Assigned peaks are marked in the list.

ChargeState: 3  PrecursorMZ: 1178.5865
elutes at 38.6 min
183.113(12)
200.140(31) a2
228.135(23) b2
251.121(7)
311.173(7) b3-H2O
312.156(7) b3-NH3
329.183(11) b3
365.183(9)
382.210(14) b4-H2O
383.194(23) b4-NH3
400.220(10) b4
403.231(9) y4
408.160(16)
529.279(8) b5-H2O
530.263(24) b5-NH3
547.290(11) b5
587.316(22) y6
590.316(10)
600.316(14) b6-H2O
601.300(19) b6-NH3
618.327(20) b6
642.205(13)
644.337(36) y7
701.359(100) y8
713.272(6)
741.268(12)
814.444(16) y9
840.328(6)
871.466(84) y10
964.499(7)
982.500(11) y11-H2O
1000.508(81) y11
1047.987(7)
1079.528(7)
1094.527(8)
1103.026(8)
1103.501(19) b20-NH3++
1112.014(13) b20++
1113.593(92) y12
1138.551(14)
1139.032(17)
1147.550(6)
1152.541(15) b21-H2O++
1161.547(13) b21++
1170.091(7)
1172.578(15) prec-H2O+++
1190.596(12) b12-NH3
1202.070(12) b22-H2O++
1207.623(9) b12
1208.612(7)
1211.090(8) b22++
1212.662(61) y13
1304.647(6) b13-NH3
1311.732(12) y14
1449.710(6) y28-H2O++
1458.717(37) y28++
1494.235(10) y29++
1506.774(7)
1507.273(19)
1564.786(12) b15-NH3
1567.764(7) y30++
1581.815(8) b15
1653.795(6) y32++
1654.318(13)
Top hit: QVTAFAPGNHAINFIDEH[Oxidation]DEVVIEGIGGPSGQAK
Match confidence: likely
Precursor neutral mass: 3532.738 Da

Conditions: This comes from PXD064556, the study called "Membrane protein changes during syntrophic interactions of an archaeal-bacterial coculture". The study covers Nitratidesulfovibrio vulgaris str. Hildenborough and Methanococcus maripaludis S2. Experimental condition: treatment: monoculture; material: whole cells; medium: CCMA medium, anaerobic, 37 °C; time: stationary phase. Cleavage enzyme: trypsin. Note that the data were acquired on Orbitrap Exploris 480 with HCD fragmentation.